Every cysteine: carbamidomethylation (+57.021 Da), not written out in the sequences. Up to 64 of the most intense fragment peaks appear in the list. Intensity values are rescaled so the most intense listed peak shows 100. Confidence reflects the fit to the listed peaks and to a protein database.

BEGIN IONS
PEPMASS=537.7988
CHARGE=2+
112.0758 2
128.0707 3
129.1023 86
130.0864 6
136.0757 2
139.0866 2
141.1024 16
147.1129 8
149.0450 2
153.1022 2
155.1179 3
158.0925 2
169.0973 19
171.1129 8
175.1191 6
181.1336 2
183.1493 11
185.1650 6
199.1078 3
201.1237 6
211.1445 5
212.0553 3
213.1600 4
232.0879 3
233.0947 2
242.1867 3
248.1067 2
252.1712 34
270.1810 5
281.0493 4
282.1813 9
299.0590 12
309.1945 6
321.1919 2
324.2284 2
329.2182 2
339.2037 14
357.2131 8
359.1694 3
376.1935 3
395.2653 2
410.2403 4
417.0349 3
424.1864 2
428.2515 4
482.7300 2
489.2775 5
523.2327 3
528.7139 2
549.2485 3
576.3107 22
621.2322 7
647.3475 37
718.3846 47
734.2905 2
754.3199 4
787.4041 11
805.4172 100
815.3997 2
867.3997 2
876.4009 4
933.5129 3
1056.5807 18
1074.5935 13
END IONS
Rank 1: [Formyl]-LKSAASLNSR (likely) / LK[Formyl]SAASLNSR (unlikely)
Protein: Serine protease 1 (PRSS1, P00760)
Protein's organism: Bos taurus
Assignments for the first candidate: 805.4172 y8, 718.3846 y7, 647.3475 y6, 252.1712 b2-H2O, 576.3107 y5, 339.2037 b3-H2O, 1074.5935 precursor, 787.4041 y8-H2O, 357.2131 b3, 175.1191 y1, 201.1237 int. SL, 270.1810 b2, 489.2775 y4, 410.2403 b4-H2O, 428.2515 b4, 242.1867 a2, 933.5129 y9, 359.1694 y3-NH3, 376.1935 y3, 329.2182 a3, 158.0925 y1-NH3

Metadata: The biological material was derived from Homo sapiens. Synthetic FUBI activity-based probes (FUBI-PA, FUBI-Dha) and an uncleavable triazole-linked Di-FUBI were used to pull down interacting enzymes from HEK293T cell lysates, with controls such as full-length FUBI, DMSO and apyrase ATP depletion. Sample details: strain: HEK293T; material: cell lysate pulldown; extract: neutravidin affinity pulldown. Digested with trypsin. MS instrument: Orbitrap Exploris 480. Fragments with a clear isotope pattern were recalculated as singly charged ions.